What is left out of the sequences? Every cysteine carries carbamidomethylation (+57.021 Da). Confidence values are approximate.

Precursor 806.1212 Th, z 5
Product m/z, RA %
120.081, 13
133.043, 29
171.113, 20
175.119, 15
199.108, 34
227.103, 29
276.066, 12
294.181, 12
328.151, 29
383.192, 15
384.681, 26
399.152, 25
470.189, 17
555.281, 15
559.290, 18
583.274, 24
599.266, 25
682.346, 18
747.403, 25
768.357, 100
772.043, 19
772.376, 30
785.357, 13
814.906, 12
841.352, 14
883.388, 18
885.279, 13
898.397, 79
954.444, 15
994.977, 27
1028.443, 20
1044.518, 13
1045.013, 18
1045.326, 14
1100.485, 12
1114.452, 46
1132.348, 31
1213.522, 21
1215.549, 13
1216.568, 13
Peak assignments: imm(C(cam)) = 133.043, internal GL = 171.113, y1 = 175.119, internal PE-CO = 199.108, internal PE = 227.103, internal DC = 276.066, internal PGLD = 383.192, y6++ = 384.681, internal PEGD = 399.152, internal PEGDA = 470.189, internal PEGDAL = 583.274, y16+++ = 599.266, y6 = 768.357, y15-NH3++ = 841.352, y7 = 883.388, y16++ = 898.397, b8 = 1045.326, y9 = 1114.452, b9 = 1132.348, y10 = 1213.522
Peptide: (+43.01)-GDGWHCECSPGSCGPGLDCVPEGDALVCADPCQAHR
Probability correct: 30%
Could also be: n/a
Neutral mass: 4025.570 Da

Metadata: This sample is of Homo sapiens origin. Experimental condition: material: urine; method: Orbitrap Exploris 480, FAIMS 3 compensation voltages, 180 min gradient. The proteins had been digested by trypsin. The spectra were recorded with HCD fragmentation.